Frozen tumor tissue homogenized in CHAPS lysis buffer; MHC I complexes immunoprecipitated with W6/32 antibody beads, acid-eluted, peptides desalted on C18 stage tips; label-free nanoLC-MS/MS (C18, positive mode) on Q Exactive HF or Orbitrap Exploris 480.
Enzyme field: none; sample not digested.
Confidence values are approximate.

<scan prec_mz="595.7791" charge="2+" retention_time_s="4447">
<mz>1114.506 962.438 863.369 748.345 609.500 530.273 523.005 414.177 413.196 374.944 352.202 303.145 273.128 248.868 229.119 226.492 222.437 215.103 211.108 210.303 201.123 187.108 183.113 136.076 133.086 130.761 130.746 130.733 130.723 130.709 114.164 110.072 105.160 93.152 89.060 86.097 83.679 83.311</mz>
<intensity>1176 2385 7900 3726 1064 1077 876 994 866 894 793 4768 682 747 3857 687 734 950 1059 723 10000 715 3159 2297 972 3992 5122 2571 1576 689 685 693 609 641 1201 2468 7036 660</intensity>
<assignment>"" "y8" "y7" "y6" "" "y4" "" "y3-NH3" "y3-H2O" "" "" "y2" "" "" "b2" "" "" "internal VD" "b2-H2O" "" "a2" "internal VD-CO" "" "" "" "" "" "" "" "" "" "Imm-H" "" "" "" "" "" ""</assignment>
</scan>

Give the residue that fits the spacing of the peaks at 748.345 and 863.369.
Peak-to-peak difference 115.024; matches aspartate (D), residue mass 115.027.

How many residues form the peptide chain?
It has 10 residues.

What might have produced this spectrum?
{"EVVDSMVQHF": "99%"}

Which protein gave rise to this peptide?
Protein argonaute-3 (AGO3, Q9H9G7), residues 65 to 74.

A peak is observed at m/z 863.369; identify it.
The ion observed at m/z 863.369 is y7. It represents the last 7 residues (DSMVQHF), charge 1+.

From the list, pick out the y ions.
y2, y4, y6, y7 and y8.

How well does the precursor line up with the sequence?
Computed m/z 595.7792, giving -0.1 ppm error.